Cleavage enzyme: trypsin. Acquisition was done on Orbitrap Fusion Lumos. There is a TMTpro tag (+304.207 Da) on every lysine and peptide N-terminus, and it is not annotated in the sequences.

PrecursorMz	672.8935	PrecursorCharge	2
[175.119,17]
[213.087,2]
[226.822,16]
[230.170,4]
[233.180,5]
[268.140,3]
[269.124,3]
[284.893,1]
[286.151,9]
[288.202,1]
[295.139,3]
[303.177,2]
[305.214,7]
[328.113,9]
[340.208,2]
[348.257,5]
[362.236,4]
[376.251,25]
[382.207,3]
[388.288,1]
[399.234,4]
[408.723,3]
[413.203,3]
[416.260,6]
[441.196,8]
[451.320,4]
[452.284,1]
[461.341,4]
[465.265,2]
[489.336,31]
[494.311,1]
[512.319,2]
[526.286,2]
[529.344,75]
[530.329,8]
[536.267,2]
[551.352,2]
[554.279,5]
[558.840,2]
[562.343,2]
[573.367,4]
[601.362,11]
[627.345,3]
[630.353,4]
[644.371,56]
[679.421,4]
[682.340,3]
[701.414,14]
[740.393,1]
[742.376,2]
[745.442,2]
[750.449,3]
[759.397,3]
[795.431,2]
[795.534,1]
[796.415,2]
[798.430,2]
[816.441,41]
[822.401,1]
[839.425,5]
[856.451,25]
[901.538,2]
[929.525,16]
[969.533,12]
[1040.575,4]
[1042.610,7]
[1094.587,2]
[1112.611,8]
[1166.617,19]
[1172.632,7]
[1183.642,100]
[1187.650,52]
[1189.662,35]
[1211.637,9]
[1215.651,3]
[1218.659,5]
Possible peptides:
1) ALPDDLLQR | very high
Modified residues: only the fixed ones; Formula: C53[13C]7H102N14[15N]2O18; Theoretical neutral mass: 1343.7734 Da; Explained intensity: 53%; Cleavages seen: 8 of 8; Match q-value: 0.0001; Neutral mass: 1343.772 Da
Explained peaks: 175.119 (y1) | 213.087 (PD internal) | 286.151 (y2-NH3) | 303.177 (y2) | 305.214 (cleaved tag) | 328.113 (PDD internal) | 348.257 (a1) | 376.251 (b1) | 399.234 (y3-NH3) | 416.260 (y3) | 441.196 (LPDD internal) | 461.341 (a2) | 489.336 (b2) | 512.319 (y4-NH3) | 529.344 (y4) | 554.279 (PDDLL internal) | 627.345 (y5-NH3) | 644.371 (y5) | 682.340 (PDDLLQ internal) | 701.414 (b4) | 742.376 (y6-NH3) | 759.397 (y6) | 798.430 (b5-H2O) | 816.441 (b5) | 839.425 (y7-NH3) | 856.451 (y7) | 929.525 (b6) | 969.533 (y8) | 1042.610 (b7)